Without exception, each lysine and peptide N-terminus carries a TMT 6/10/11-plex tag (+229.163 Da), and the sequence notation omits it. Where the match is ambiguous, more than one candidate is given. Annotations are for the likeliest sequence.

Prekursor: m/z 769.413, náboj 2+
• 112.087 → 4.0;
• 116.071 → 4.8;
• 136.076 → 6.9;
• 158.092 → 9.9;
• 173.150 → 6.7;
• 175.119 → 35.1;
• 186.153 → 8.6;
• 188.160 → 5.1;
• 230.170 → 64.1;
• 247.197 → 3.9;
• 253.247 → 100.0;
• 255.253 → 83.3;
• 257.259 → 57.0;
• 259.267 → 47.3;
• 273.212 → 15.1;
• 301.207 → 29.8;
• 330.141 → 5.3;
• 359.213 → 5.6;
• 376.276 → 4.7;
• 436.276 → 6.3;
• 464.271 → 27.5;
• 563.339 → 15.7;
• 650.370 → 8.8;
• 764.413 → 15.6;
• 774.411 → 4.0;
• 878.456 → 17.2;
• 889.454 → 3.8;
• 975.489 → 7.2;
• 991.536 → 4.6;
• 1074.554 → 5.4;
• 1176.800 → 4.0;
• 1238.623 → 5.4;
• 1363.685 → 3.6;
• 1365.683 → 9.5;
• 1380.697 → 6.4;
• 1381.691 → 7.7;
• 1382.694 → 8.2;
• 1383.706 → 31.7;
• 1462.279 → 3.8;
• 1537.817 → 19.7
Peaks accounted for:
175.119 → y1 +R
774.411 → y7
975.489 → y9 +SN
1074.554 → y10 +V
301.207 → b1 +A
464.271 → b2 +Y
563.339 → b3 +V
650.370 → b4 +S
764.413 → b5 +N
878.456 → b6 +N
991.536 → b7 +L
158.092 → y1-NH3
330.141 → y3-NH3
273.212 → a1
436.276 → a2
1537.817 → prec
112.087 → Imm-R-NH3
136.076 → Imm-Y
230.170 → whole tag
Potential peptides:
#1 AYVSNNLSLGDR: 99%
Mods: only the fixed ones
Molecular formula: C63[13C]4H109N18[15N]O22
Calculated mass: 1536.8099 Da
Matched intensity: 42%
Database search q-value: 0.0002
Neutral mass: 1536.811 Da
Residues the ladder does not order: S8-D11

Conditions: The sample originates from Lathyrus oleraceus subsp. oleraceus. Sample conditions: material: seed protein isolate. Enzyme: trypsin. The measurements were made on Q Exactive.